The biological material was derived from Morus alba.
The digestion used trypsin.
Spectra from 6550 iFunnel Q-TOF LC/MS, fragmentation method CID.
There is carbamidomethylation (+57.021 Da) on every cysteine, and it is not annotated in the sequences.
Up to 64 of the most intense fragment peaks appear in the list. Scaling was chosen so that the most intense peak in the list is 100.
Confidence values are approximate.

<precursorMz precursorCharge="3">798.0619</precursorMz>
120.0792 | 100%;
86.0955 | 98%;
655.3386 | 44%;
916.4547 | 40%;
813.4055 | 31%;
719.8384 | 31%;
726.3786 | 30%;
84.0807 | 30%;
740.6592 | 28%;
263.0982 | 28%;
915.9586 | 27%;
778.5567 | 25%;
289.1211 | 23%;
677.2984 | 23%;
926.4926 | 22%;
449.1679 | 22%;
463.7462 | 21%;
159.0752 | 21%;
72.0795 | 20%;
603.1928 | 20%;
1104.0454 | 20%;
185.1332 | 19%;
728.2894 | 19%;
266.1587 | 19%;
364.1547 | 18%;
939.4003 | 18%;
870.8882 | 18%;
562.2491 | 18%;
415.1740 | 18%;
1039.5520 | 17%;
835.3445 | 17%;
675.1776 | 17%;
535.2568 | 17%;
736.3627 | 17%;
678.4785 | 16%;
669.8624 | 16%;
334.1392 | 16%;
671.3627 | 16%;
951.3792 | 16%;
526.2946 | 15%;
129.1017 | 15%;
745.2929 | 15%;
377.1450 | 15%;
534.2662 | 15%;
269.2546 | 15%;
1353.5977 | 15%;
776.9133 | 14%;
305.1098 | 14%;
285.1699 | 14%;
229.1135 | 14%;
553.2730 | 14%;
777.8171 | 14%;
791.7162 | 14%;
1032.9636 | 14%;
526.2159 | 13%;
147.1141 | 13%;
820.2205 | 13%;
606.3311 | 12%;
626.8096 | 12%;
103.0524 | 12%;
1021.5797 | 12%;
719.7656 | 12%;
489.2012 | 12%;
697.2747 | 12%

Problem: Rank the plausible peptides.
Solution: DAFDLYDVDKNGLISAEELHK
ID confidence: confident, 99%

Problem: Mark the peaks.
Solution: 72.0795 [immonium V], 84.0807 [immonium K-NH3], 86.0955 [immonium L/I], 120.0792 [immonium F], 129.1017 [y1-H2O], 147.1141 [y1], 159.0752 [a2], 266.1587 [y2-H2O], 334.1392 [b3], 449.1679 [b4], 463.7462 [y8^2+], 526.2946 [y4], 562.2491 [b5], 655.3386 [y5], 669.8624 [y12^2+], 677.2984 [b12^2+], 726.3786 [y6], 776.9133 [y14^2+], 813.4055 [y7], 915.9586 [y16^2+], 916.4547 [y16^2+ isotope], 926.4926 [y8], 939.4003 [b8], 1021.5797 [y9-H2O], 1353.5977 [b12]

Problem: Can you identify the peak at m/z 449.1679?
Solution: At m/z 449.1679 the ion is b4, which denotes the first 4 residues (DAFD), charge 1+.

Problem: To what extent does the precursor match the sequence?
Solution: m/z (calc) = 798.0604; error = +1.9 ppm.

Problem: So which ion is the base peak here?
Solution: At m/z 120.0792: immonium F, corresponding to the immonium ion of phenylalanine.

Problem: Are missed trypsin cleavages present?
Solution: Yes; the enzyme missed 1, after K10.